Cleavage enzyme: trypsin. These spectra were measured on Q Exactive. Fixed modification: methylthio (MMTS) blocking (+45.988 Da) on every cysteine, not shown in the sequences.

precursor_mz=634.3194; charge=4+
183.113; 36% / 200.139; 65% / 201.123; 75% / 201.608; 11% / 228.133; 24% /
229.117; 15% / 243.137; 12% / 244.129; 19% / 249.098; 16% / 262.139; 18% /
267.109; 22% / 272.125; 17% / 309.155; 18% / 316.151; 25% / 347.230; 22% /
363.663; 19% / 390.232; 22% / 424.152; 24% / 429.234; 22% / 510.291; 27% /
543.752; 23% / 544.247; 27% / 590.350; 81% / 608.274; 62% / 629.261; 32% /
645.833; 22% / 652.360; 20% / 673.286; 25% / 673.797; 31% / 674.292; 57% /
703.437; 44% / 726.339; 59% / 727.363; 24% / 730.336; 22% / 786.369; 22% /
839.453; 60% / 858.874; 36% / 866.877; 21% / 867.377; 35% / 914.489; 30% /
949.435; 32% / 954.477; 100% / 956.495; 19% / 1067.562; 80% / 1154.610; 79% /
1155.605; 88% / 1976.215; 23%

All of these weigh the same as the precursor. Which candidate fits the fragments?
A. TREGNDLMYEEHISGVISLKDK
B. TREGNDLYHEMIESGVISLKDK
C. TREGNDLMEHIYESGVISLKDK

TREGNDLYHEMIESGVISLKDK, choice B.

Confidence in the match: 0.99
Identified fragments: y5 = 590.350, b10^2 = 608.274, y6 = 703.437, b15^2 M+1 = 867.377, b8 = 949.435, b11^2 = 673.797, b6 = 673.286, b9^2 = 543.752, b12^2 = 730.336, b7 = 786.369, y3 = 390.232, b15^2 = 866.877, y2-18 = 244.129, y2 = 262.139